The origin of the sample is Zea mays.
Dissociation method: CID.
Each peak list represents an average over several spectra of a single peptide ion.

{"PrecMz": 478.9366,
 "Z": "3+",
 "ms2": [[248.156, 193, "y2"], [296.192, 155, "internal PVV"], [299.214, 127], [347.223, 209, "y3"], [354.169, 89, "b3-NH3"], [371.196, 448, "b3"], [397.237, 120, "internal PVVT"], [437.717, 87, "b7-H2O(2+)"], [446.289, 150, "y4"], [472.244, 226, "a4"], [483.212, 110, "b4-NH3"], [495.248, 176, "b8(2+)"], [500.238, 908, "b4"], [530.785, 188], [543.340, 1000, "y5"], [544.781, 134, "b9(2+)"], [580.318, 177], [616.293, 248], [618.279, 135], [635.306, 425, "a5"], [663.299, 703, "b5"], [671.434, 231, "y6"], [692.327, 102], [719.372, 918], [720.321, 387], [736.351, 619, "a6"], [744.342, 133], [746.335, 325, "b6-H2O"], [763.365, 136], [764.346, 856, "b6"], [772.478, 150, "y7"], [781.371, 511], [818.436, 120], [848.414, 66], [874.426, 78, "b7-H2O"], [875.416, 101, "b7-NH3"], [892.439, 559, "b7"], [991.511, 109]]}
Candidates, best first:
1) RVDEYTKPVVTK - 99%
Modifications: none
Elemental formula: C64H107N17O20
Monoisotopic mass: 1433.7878 Da
Intensity explained: 71%
Cleavages seen: 8 of 11
Residues the ladder does not order: R1-D3, T11-K12